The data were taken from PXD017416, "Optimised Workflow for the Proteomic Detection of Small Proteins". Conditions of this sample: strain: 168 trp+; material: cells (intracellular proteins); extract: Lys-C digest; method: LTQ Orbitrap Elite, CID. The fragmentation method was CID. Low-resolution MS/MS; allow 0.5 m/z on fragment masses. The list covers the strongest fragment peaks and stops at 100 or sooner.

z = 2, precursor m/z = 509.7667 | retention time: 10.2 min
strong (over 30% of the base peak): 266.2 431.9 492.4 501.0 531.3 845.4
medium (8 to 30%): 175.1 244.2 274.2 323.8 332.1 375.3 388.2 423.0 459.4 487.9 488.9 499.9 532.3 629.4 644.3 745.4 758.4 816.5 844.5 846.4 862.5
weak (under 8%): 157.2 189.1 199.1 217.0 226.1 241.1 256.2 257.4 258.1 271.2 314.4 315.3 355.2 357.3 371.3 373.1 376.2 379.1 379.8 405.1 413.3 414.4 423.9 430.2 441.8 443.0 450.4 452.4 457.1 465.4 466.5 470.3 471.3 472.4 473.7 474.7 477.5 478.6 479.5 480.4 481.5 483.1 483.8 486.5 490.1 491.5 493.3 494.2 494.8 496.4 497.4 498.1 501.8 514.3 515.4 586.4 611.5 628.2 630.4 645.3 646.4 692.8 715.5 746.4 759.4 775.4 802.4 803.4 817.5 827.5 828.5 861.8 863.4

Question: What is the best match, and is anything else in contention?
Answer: GVSEDTRVR
Chance of being right: 0.99

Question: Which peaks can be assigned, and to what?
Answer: 175.1 y1, 226.1 b3-H2O, 244.2 b3, 256.2 y2-H2O, 266.2 y4++, 274.2 y2, 323.8 y5++, 355.2 b4-H2O, 388.2 y6++, 413.3 y3-NH3, 423.0 b8++ or y7-H2O++, 430.2 y3, 431.9 y7++, 470.3 b5-H2O, 501.0 precursor-H2O++, 514.3 y4-NH3, 515.4 y4-NH3 isotope, 531.3 y4, 532.3 y4 isotope, 629.4 y5-NH3, 630.4 y5-NH3 isotope, 646.4 y5, 745.4 b7, 746.4 b7 isotope, 758.4 y6-NH3, 759.4 y6-NH3 isotope, 775.4 y6, 816.5 a8, 827.5 b8-NH3, 828.5 b8-NH3 isotope, 844.5 b8, 845.4 y7-NH3, 846.4 y7-NH3 isotope, 862.5 y7, 863.4 y7 isotope

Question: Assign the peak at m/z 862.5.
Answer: m/z 862.5 is identified as y7, representing the last 7 residues (SEDTRVR), charge 1+.

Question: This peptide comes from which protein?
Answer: Small ribosomal subunit protein uS13 (rpsM, P20282), residues 38 to 46.

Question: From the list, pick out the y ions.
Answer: y1, y2, y3, y4, y5, y6 and y7.

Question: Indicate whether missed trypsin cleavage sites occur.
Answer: The chain stayed uncut after R7, which makes 1.